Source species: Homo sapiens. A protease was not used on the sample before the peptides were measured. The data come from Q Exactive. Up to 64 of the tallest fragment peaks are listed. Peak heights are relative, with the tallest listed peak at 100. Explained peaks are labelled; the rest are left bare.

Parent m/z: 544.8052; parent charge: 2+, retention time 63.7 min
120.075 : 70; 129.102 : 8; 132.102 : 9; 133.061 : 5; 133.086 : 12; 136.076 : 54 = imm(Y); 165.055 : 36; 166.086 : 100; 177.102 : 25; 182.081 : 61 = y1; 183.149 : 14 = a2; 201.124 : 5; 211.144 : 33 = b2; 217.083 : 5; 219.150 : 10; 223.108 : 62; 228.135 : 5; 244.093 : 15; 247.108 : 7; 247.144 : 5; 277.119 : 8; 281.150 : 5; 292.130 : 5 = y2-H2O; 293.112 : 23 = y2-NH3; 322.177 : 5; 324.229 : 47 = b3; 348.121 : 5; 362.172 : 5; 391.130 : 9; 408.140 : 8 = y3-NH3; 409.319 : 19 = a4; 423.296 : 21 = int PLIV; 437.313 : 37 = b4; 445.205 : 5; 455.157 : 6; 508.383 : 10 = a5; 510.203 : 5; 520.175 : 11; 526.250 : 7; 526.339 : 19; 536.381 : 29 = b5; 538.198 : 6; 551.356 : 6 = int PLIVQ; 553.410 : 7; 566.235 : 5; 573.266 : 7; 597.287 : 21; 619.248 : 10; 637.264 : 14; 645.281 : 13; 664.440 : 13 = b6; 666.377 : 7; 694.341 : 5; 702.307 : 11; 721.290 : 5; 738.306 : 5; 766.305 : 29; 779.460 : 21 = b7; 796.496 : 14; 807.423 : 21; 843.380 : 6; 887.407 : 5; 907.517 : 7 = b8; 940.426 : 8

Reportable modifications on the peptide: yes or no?
No.

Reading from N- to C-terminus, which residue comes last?
Tyrosine, i.e. Y.

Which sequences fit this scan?
LPLIVQDQY (prob. 99%)
Another precursor seems to contribute: VFDM[Oxidation]GAEVGF (2+, m/z 544.24): 166.086 (y1); 223.108 (y2); 247.144 (b2); 322.177 (y3); 362.172 (b3); 637.264 (b6); 766.305 (b7)